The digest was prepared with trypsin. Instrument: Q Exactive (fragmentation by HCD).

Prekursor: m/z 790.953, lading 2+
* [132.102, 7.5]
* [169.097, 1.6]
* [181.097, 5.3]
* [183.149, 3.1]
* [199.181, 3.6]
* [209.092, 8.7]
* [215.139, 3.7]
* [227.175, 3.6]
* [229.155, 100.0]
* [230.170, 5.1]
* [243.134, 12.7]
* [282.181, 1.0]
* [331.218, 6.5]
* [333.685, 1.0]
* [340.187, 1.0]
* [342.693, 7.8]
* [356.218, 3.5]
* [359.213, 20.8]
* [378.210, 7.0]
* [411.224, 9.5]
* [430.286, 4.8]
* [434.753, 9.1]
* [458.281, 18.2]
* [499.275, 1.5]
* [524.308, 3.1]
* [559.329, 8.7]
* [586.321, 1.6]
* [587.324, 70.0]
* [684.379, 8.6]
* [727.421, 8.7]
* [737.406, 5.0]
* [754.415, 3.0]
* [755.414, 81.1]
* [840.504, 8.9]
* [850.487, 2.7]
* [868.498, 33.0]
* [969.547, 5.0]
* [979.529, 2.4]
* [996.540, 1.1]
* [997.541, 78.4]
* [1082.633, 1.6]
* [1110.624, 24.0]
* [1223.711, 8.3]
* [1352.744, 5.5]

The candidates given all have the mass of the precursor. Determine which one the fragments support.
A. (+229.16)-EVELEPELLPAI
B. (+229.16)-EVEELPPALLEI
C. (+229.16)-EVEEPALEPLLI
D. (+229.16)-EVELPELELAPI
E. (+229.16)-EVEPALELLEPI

E, sequence (+229.16)-EVEPALELLEPI. Match counts for b and y ions: 4 for A, 4 for B, 5 for C, 6 for D and 12 for E.

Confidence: 99%
Annotation: 132.102 (y1), 169.097 (int PA), 199.181 (int LL-CO), 215.139 (int LE-CO), 227.175 (int LL), 229.155 (y2), 230.170 (tag ion), 243.134 (int LE), 282.181 (int PAL), 331.218 (a1), 340.187 (y3-H2O), 356.218 (int LEL), 359.213 (b1), 411.224 (int EPAL), 430.286 (a2), 458.281 (b2), 524.308 (int PALEL), 559.329 (a3), 587.324 (b3), 684.379 (b4), 727.421 (a5), 737.406 (b5-H2O), 755.414 (b5), 840.504 (a6), 850.487 (b6-H2O), 868.498 (b6), 969.547 (a7), 979.529 (b7-H2O), 997.541 (b7), 1082.633 (a8), 1110.624 (b8), 1223.711 (b9), 1352.744 (b10)